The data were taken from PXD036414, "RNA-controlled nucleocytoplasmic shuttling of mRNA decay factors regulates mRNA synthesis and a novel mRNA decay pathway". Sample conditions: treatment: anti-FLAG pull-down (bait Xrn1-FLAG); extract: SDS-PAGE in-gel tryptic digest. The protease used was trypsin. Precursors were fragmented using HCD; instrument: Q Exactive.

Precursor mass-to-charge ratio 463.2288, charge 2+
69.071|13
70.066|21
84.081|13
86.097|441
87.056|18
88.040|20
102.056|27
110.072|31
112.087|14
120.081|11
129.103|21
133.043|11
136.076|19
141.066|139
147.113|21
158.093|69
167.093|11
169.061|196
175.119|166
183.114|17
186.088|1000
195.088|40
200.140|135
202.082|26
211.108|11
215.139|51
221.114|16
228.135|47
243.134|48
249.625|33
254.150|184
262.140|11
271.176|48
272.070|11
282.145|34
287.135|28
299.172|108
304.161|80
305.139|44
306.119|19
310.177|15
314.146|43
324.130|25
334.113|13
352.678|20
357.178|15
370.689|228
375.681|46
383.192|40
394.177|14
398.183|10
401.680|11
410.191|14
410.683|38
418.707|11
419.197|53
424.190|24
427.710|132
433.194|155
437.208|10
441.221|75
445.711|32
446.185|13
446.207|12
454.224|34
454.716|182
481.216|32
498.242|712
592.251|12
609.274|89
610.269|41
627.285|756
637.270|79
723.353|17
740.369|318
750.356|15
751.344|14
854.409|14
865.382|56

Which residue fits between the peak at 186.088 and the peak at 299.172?
The residue matching the gap of 113.084 is leucine or isoleucine (L/I), residue mass 113.084.

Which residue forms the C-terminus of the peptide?
Residue: arginine (R).

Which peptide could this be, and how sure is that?
ANIEGHER
Estimated probability: 99%

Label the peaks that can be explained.
86.097 (immonium L/I), 87.056 (immonium N), 102.056 (immonium E), 110.072 (immonium H), 112.087 (immonium R-NH3), 158.093 (a2), 167.093 (internal GH-CO), 169.061 (b2-NH3), 175.119 (y1), 186.088 (b2), 195.088 (internal GH), 200.140 (internal NI-CO), 215.139 (internal IE-CO), 228.135 (internal NI), 243.134 (internal IE), 249.625 (y4^2+), 271.176 (a3), 282.145 (b3-NH3), 287.135 (y2-NH3), 299.172 (b3), 304.161 (y2), 305.139 (y5-H2O^2+), 306.119 (internal EGH-H2O), 314.146 (y5^2+), 324.130 (internal EGH), 357.178 (internal NIE), 370.689 (y6^2+), 418.707 (y7-H2O^2+), 419.197 (y7-NH3^2+), 424.190 (y3-NH3), 427.710 (y7^2+), 441.221 (y3), 454.224 (precursor-H2O^2+), 454.716 (precursor-NH3^2+), 481.216 (y4-NH3), 498.242 (y4), 609.274 (y5-H2O), 627.285 (y5), 740.369 (y6), 751.344 (b7), 854.409 (y7)

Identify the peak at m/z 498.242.
For m/z 498.242, the assignment is y4: the last 4 residues (GHER), charge 1+.

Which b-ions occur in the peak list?
b2, b3 and b7.

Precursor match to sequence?
The expected m/z is 463.2279, making the error +1.8 ppm.